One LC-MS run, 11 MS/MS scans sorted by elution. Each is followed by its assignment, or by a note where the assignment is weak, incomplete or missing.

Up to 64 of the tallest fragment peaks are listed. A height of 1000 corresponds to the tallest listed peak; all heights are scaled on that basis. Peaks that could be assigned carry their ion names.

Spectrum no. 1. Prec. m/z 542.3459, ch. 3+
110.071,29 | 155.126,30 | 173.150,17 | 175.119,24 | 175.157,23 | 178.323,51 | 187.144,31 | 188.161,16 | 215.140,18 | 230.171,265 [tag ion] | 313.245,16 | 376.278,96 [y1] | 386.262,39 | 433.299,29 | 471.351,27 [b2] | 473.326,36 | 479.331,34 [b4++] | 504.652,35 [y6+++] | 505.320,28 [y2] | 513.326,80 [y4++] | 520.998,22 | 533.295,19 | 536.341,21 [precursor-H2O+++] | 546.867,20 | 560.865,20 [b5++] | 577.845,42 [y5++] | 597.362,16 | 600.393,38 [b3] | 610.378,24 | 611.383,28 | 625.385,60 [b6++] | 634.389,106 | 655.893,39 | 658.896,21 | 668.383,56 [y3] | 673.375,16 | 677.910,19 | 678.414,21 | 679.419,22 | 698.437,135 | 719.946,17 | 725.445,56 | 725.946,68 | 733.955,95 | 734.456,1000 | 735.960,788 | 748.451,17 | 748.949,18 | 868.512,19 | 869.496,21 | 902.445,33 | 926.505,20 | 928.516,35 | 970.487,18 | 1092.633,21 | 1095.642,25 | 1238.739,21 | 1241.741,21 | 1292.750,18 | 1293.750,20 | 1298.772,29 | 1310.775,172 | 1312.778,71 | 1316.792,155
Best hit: LK(+229.16)EK(+229.16)YEK(+229.16)
P(correct): 0.80
Next best: n/a

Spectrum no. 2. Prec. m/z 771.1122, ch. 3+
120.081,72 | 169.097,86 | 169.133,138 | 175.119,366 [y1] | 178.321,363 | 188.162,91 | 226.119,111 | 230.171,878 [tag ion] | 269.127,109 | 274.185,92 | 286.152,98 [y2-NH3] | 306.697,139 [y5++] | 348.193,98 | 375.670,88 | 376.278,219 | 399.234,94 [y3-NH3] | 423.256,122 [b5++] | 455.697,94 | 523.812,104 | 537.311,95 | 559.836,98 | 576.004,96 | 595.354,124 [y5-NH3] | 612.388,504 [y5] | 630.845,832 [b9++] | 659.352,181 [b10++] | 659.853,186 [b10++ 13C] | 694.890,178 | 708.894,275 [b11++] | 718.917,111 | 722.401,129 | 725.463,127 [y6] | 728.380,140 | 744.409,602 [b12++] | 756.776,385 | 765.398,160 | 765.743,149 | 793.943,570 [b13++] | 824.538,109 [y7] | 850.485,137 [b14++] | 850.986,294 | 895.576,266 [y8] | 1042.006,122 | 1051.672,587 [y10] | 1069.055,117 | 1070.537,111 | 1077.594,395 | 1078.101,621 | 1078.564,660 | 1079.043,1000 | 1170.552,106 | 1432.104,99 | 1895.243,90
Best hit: TTRK(+229.16)EQTADGVAVIPVLQR
P(correct): 0.90
Next best: n/a
Modified residues: a TMT 6/10/11-plex tag on K4
Calculated monoisotopic mass: 2310.3222 Da
Cleavages seen: 8 of 18

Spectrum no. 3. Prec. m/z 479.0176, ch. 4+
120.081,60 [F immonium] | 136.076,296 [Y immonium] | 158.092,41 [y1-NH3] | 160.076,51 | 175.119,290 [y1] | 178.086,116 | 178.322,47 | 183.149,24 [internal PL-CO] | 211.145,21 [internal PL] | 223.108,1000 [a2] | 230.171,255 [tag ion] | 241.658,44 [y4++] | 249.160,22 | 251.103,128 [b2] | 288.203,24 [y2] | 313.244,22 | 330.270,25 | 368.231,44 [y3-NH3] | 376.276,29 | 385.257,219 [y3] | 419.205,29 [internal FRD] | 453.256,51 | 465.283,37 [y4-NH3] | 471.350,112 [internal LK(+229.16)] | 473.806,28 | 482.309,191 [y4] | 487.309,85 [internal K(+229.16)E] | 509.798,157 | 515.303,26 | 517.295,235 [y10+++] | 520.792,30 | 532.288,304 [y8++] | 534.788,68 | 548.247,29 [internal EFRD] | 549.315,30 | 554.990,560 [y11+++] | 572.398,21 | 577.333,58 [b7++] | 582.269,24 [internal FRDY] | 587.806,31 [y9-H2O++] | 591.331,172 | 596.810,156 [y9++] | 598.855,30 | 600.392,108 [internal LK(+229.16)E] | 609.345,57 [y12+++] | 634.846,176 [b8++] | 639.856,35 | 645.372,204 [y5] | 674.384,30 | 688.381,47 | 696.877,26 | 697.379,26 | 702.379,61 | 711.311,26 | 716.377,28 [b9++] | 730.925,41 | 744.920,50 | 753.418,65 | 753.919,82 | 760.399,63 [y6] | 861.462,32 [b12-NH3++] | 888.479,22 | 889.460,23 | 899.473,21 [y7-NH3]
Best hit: SYLK(+229.16)EFRDYPPLR
P(correct): 0.99
Next best: n/a
Modified residues: a TMT 6/10/11-plex tag on K4
Calculated monoisotopic mass: 1912.0410 Da
Cleavages seen: 11 of 12

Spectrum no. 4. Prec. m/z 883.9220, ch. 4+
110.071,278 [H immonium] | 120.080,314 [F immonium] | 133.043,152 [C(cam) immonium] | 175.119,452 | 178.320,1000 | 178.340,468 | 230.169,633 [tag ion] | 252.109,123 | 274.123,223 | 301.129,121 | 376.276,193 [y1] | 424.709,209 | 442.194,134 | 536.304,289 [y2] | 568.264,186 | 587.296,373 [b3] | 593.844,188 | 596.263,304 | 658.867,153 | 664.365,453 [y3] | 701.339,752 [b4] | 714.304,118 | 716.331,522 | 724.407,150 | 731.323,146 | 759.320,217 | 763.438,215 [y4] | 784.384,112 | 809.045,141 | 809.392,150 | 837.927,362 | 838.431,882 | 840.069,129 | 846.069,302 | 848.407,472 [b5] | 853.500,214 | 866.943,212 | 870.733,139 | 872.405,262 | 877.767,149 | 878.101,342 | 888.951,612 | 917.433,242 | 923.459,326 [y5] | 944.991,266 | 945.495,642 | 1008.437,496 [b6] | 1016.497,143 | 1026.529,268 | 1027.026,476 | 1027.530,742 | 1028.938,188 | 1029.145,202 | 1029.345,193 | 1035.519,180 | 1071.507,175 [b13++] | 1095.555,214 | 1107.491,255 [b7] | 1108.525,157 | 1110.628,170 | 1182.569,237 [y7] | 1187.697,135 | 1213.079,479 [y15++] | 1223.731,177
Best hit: (+229.16)-DNQNFC(+57.02)VPC(+57.02)YEK(+229.16)QHAMQC(+57.02)VQC(+57.02)K(+229.16) with an M+1 precursor
P(correct): 0.99
Next best: n/a
Modified residues: a TMT 6/10/11-plex tag on the N-terminus, carbamidomethylation on C6, carbamidomethylation on C9, a TMT 6/10/11-plex tag on K12, carbamidomethylation on C18, carbamidomethylation on C21 and a TMT 6/10/11-plex tag on K22
Calculated monoisotopic mass: 3530.6594 Da
Cleavages seen: 12 of 21

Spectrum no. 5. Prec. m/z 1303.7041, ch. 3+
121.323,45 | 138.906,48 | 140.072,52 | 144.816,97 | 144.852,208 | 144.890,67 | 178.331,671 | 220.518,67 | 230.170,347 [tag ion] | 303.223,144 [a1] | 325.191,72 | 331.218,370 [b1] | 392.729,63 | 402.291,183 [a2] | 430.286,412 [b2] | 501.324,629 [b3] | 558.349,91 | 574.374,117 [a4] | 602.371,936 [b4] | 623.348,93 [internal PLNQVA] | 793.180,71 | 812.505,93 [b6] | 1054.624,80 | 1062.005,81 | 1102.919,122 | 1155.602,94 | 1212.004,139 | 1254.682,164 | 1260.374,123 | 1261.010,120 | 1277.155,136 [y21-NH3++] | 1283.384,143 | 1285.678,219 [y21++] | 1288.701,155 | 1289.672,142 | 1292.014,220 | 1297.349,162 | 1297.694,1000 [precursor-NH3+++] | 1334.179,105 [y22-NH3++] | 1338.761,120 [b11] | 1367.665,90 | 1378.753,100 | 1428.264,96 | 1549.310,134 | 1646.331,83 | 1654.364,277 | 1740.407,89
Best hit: (+229.16)-TVATPLNQVANPNSAIFGGARPREEVVQK(+229.16)EQE with an M+1 precursor
P(correct): 0.50
Next best: n/a

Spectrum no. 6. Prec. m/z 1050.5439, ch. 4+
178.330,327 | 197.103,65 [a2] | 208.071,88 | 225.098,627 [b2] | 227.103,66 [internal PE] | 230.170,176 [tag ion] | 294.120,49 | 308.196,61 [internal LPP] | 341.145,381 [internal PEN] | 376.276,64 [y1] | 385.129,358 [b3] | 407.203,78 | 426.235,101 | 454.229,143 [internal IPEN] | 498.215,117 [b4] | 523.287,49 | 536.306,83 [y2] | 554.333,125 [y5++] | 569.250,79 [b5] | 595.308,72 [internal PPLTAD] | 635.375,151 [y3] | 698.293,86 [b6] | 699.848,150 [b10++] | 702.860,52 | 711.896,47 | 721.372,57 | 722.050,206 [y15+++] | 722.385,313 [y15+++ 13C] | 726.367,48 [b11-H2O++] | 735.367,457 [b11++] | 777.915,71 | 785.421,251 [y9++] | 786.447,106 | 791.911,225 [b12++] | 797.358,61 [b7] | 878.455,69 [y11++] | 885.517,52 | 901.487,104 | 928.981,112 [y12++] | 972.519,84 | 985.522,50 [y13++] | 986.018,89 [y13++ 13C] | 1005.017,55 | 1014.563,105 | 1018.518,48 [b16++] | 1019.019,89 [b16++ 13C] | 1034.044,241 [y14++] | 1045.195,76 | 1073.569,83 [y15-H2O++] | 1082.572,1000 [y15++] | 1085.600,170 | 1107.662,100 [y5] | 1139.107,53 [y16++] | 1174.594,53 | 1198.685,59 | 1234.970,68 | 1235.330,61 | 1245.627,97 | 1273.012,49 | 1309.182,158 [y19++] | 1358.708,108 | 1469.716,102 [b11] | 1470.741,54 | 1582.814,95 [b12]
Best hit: SHC(+57.02)IAEVEK(+229.16)DAIPENLPPLTADFAEDK(+229.16)DVC(+57.02)K(+229.16)
P(correct): 0.99
Next best: n/a
Modified residues: carbamidomethylation on C3, a TMT 6/10/11-plex tag on K9, a TMT 6/10/11-plex tag on K27, carbamidomethylation on C30 and a TMT 6/10/11-plex tag on K31
Calculated monoisotopic mass: 4198.1535 Da
Cleavages seen: 20 of 30

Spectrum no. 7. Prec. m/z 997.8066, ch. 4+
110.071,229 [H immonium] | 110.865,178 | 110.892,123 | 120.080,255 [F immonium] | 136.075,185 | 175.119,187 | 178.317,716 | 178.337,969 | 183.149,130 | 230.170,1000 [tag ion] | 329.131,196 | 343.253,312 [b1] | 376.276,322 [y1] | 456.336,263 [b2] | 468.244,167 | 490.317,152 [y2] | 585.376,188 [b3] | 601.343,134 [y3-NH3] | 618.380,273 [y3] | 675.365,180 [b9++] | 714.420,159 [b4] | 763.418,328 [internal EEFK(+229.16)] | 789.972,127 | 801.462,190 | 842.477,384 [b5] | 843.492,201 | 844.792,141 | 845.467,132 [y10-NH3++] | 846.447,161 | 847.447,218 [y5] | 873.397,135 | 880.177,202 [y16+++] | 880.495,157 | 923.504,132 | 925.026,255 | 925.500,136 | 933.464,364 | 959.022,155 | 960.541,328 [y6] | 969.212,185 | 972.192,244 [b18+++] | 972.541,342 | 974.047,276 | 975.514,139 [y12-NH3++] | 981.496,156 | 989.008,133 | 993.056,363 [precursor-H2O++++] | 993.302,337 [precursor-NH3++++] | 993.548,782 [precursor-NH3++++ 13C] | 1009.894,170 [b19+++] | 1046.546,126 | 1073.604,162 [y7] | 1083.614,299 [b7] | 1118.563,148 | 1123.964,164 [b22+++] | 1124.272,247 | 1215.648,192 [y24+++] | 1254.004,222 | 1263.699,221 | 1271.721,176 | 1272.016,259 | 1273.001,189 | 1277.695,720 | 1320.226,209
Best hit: (+229.16)-LLEEQLQHEISNK(+229.16)MEEFK(+229.16)ILNDQNK(+229.16) with an M+1 precursor
P(correct): 0.98
Next best: n/a
Modified residues: a TMT 6/10/11-plex tag on the N-terminus, a TMT 6/10/11-plex tag on K13, a TMT 6/10/11-plex tag on K18 and a TMT 6/10/11-plex tag on K25
Calculated monoisotopic mass: 3986.1958 Da
Cleavages seen: 13 of 24

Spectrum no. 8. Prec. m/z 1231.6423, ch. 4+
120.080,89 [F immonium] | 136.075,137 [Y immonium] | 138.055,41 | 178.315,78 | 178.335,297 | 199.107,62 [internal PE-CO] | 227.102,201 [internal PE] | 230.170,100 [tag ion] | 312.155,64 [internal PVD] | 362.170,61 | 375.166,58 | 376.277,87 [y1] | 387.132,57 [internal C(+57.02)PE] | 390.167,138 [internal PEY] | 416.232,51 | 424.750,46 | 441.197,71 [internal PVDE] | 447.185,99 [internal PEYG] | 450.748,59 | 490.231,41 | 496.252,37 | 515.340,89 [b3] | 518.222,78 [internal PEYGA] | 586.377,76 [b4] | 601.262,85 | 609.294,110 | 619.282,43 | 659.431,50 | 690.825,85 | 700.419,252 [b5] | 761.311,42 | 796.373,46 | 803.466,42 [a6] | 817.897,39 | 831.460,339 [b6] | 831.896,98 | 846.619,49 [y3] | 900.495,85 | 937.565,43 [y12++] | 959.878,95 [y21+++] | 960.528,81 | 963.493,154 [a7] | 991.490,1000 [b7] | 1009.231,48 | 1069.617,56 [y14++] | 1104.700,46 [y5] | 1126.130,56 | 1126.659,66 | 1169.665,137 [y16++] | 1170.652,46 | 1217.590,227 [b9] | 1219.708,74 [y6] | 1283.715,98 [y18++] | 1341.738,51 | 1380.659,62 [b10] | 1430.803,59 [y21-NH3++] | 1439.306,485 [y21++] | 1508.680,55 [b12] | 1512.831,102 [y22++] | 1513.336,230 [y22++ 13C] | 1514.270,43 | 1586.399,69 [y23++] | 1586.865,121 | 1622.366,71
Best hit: (+229.16)-ATIANMC(+57.02)PEYGATAAFFPVDEVSITYLVQTGRDEEK(+229.16)LK(+229.16) with an M+1 precursor
P(correct): 0.98
Next best: n/a
Modified residues: a TMT 6/10/11-plex tag on the N-terminus, carbamidomethylation on C7, a TMT 6/10/11-plex tag on K36 and a TMT 6/10/11-plex tag on K38
Calculated monoisotopic mass: 4921.5490 Da
Cleavages seen: 19 of 37

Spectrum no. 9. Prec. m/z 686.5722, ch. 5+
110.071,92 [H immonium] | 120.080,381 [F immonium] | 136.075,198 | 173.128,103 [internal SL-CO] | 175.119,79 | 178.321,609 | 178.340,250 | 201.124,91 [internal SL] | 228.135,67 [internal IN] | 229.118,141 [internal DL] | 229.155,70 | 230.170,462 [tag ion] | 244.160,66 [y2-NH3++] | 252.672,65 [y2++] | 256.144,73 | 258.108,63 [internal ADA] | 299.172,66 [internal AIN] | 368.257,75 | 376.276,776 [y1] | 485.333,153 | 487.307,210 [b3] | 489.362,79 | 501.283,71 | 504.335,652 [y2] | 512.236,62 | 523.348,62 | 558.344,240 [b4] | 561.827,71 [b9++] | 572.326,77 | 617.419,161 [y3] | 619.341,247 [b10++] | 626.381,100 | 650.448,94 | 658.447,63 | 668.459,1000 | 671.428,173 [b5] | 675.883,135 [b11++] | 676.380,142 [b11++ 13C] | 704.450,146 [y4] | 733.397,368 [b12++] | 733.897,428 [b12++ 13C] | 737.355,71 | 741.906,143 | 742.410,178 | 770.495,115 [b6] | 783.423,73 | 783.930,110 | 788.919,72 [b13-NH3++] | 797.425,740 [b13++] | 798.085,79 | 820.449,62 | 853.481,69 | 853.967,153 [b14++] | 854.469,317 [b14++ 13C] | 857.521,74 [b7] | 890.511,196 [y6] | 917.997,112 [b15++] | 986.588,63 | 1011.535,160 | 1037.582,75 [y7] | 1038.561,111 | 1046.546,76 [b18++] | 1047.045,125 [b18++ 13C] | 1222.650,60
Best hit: (+229.16)-SGLAIVSQHDLDQLQADAINAFGESLQK(+229.16) with an M+2 precursor
P(correct): 0.99
Next best: n/a
Modified residues: a TMT 6/10/11-plex tag on the N-terminus and a TMT 6/10/11-plex tag on K28
Calculated monoisotopic mass: 3425.8196 Da
Cleavages seen: 19 of 27

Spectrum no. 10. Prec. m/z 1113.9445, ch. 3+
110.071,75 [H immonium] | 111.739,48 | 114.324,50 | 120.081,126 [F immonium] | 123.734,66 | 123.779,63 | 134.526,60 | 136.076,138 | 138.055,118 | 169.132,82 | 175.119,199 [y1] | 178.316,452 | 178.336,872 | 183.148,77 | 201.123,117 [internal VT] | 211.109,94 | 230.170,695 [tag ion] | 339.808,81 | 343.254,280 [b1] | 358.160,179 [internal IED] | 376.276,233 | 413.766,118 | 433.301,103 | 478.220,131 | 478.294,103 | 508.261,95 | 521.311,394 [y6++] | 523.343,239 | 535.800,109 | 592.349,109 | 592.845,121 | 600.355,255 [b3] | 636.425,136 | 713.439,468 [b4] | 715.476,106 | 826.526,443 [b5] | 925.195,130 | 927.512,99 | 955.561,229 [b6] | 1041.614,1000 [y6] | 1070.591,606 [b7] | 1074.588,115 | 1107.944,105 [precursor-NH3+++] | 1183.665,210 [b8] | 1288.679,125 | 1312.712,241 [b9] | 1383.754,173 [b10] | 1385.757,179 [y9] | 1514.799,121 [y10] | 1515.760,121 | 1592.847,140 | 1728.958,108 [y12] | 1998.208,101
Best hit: (+229.16)-IQEIIEDLEAQVTLEC(+57.02)AIPQK(+229.16)FHR with an M+1 precursor
P(correct): 0.99
Next best: n/a
Modified residues: a TMT 6/10/11-plex tag on the N-terminus, carbamidomethylation on C16 and a TMT 6/10/11-plex tag on K21
Calculated monoisotopic mass: 3337.8110 Da
Cleavages seen: 14 of 23

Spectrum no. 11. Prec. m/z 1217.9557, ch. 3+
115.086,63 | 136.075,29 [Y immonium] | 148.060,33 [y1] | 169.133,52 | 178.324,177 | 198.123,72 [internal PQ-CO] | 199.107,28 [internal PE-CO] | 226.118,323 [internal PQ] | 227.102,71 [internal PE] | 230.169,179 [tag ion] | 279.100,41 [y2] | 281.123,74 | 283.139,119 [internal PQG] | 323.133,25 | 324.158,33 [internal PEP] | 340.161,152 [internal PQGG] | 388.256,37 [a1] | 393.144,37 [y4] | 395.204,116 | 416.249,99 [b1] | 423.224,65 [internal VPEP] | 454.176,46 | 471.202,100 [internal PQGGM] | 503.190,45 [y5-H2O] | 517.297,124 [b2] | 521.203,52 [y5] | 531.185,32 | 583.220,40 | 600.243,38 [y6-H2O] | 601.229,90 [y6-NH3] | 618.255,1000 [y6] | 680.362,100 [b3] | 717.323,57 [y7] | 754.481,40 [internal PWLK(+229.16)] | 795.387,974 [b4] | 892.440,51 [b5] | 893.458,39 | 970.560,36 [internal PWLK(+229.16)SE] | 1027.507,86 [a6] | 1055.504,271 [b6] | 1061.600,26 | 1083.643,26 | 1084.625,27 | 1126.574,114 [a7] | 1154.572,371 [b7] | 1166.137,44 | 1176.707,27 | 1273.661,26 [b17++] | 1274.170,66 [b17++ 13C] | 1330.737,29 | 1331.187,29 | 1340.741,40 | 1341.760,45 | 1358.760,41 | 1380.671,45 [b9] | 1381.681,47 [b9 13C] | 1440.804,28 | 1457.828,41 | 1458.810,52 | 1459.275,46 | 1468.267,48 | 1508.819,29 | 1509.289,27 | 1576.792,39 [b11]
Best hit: (+229.16)-WTYDPYVPEPVPWLK(+229.16)SEISSTVPQGGME with an M+1 precursor
P(correct): 0.99
Next best: n/a
Modified residues: a TMT 6/10/11-plex tag on the N-terminus and a TMT 6/10/11-plex tag on K15
Calculated monoisotopic mass: 3649.8420 Da
Cleavages seen: 16 of 27

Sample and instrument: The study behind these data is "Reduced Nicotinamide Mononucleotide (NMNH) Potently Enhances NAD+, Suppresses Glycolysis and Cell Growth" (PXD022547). Sample organism: Homo sapiens. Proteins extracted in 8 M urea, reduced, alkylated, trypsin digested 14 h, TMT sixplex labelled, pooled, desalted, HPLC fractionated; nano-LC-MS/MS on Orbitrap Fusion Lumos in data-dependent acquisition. The enzyme used for digestion was trypsin. Instrument and fragmentation method: Orbitrap Fusion Lumos, HCD.